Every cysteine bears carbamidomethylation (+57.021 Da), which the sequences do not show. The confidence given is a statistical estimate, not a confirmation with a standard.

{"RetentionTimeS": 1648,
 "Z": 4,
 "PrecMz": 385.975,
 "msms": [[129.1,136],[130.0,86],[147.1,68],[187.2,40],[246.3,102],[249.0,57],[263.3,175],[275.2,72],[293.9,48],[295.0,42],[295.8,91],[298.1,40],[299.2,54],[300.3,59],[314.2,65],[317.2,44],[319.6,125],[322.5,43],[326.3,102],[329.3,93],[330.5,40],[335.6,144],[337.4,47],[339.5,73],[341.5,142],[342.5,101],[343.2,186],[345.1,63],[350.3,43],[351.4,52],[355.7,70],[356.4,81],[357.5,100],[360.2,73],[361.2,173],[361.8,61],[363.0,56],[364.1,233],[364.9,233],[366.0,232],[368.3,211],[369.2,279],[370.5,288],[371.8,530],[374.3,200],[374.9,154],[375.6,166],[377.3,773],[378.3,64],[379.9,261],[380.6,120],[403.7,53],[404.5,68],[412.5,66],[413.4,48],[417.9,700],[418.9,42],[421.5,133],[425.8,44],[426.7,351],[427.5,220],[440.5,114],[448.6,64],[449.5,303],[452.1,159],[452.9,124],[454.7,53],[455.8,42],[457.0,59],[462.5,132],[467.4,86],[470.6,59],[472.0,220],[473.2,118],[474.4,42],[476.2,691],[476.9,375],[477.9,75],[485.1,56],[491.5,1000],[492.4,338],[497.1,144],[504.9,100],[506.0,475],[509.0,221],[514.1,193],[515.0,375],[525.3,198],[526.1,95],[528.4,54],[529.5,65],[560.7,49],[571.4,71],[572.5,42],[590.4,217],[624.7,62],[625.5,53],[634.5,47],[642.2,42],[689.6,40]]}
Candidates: unassigned
Measured neutral mass: 1539.871 Da

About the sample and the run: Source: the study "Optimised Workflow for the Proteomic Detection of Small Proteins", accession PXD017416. organism=Bacillus subtilis subsp. subtilis str. 168. Experimental condition: strain: 168 trp+; material: cells; extract: Lys-C digest; method: LTQ Orbitrap Elite, CID. Peptide fragmentation: CID. Fragment m/z values are accurate only to about 0.5.